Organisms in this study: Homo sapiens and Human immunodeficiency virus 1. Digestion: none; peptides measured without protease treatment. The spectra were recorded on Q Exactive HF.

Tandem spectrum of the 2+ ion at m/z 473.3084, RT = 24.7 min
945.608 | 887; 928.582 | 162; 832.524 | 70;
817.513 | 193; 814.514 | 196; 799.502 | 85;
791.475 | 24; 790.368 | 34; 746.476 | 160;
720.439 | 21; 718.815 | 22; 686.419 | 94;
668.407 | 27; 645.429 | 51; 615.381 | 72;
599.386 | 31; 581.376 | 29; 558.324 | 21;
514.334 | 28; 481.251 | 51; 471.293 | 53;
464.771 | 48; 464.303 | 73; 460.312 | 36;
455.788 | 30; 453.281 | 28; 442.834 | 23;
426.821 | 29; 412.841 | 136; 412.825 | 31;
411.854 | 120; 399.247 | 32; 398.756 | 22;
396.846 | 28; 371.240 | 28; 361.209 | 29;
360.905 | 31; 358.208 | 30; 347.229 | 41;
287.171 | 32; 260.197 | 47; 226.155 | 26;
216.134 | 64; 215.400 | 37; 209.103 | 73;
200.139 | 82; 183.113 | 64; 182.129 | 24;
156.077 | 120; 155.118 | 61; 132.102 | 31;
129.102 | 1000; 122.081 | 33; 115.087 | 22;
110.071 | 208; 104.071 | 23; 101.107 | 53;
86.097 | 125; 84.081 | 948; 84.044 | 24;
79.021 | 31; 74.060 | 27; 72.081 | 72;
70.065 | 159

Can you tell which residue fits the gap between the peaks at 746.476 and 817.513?
It works out to 71.037, which fits alanine (A) (residue mass 71.037).

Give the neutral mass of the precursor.
944.602 Da, calculated as (m/z − 1.00728) × 2.

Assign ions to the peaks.
132.102 (y1) | 260.197 (y2) | 347.229 (y3) | 460.312 (y4) | 645.429 (y6) | 746.476 (y7) | 817.513 (y8) | 200.139 (b2) | 358.208 (b4) | 599.386 (b6) | 686.419 (b7) | 814.514 (b8) | 799.502 (y8-H2O) | 182.129 (b2-H2O) | 183.113 (b2-NH3) | 581.376 (b6-H2O) | 668.407 (b7-H2O) | 398.756 (b8-H2O(2+)) | 399.247 (b8-NH3(2+)) | 101.107 (a1) | 464.303 (prec-H2O(2+)) | 945.608 (prec) | 287.171 (internal TGK) | 74.060 (immonium T) | 84.081 (immonium K-NH3) | 86.097 (immonium L/I)

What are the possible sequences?
1. KATGKISKL | near certain